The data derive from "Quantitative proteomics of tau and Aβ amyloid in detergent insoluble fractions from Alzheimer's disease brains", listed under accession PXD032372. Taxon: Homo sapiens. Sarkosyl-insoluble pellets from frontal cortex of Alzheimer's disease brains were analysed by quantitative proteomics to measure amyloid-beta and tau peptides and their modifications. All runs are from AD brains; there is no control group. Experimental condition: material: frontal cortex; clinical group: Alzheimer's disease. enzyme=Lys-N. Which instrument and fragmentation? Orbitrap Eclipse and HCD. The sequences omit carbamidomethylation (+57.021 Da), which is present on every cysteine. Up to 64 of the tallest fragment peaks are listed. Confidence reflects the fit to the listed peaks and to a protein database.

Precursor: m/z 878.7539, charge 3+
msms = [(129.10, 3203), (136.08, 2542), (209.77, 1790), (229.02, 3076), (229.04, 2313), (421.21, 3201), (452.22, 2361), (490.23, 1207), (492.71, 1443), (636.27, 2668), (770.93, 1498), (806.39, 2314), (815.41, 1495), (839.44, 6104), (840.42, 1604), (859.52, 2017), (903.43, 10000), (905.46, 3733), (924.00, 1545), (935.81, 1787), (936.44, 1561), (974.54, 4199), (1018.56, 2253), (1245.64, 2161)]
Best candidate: KDLYANTVLSGGTTM(+15.99)YPGIADRM(+15.99)Q - uncertain
Observed mass: 2633.240 Da
Ion assignments:
ion	m/z
immonium Y	136.08
y8++	452.22
y5	636.27
y7	806.39
y8-CH4SO	839.44
y8	903.43
b8	905.46
b9	1018.56